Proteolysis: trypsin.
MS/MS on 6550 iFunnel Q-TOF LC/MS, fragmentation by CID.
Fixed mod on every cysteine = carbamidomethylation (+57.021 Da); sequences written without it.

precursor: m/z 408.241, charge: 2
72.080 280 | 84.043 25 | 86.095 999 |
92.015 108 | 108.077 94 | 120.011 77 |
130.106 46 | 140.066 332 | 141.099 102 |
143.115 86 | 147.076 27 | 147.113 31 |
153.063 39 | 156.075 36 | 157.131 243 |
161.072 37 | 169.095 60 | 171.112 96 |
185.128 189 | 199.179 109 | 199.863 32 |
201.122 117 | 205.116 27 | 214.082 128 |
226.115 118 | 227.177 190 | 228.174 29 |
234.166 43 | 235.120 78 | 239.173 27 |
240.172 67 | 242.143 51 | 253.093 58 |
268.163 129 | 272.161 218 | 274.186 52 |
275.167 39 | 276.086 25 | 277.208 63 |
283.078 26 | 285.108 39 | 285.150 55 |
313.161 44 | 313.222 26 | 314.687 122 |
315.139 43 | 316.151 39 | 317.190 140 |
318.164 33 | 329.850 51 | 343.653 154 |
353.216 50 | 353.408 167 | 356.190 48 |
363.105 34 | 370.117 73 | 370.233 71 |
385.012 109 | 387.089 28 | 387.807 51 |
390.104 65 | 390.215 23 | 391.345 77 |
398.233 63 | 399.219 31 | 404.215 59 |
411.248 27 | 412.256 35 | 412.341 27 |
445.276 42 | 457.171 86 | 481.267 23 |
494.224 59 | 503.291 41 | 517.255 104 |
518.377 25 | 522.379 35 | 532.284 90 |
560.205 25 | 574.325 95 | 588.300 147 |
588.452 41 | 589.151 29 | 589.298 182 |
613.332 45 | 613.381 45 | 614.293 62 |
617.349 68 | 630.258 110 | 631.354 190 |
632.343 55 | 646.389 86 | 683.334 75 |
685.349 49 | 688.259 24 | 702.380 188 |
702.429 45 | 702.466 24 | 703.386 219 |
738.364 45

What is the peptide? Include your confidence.
IAVNTAAR
Confidence in the match: very likely, 95%

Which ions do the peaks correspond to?
86.095 [imm L/I], 72.080 [imm V], 157.131 [a2], 631.354 [y6], 185.128 [b2], 702.380 [y7], 317.190 [y3], 532.284 [y5], 398.233 [b4], 685.349 [y7-NH3], 613.332 [y6-H2O], 481.267 [b5-H2O]

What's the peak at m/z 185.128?
The ion observed at m/z 185.128 is b2. It represents the first 2 residues (IA), charge 1+.